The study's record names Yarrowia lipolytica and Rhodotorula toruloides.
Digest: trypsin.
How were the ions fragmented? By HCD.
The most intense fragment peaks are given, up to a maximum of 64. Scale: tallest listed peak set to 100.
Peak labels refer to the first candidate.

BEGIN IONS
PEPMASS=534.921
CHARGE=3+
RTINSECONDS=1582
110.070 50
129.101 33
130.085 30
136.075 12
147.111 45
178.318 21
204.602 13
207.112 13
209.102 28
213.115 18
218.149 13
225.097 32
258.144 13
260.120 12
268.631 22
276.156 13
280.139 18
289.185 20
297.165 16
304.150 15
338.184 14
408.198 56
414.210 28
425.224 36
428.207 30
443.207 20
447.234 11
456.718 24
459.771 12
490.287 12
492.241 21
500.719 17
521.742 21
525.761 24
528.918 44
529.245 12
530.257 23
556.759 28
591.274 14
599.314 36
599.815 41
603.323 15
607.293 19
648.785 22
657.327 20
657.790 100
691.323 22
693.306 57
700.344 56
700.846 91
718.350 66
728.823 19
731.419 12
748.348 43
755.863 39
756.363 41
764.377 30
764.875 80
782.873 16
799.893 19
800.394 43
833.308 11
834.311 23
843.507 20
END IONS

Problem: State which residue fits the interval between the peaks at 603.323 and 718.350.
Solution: With a residue mass of 115.027, aspartate (D) matches the gap of 115.027.

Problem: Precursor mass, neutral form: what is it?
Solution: Mass (neutral) 1601.741 Da, computed as (m/z − 1.00728) × 3.

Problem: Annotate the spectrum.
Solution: y1 +K at 147.111 | y2 +A at 218.149 | y3 +A at 289.185 | y7 at 691.323 | y8 +G at 748.348 | y9++ +H at 443.207 | y10++ +D at 500.719 | b5 at 603.323 | b6 +D at 718.350 | b7++ +H at 428.207 | b8++ +G at 456.718 | b9++ +A at 492.241 | b10++ +E at 556.759 | b12++ +SD at 657.790 | b13++ +A at 693.306 | b14++ +A at 728.823 | y1-H2O at 129.101 | y1-NH3 at 130.085 | b6-H2O at 700.344 | b11-H2O++ at 591.274 | b12-H2O++ at 648.785 | prec-H2O+++ at 528.918 | prec-NH3+++ at 529.245 | imm H at 110.070

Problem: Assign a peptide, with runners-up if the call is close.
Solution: RFGLEDHGAESDAAK
Reliability: confident, 99%
Probably mixed in: HAAQQAQSDIRDHADTLEK (4+), giving b2 at 209.102 | y2 at 276.156 | b3 at 280.139 | b4 at 408.198 | y4 at 490.287 | b6 at 607.293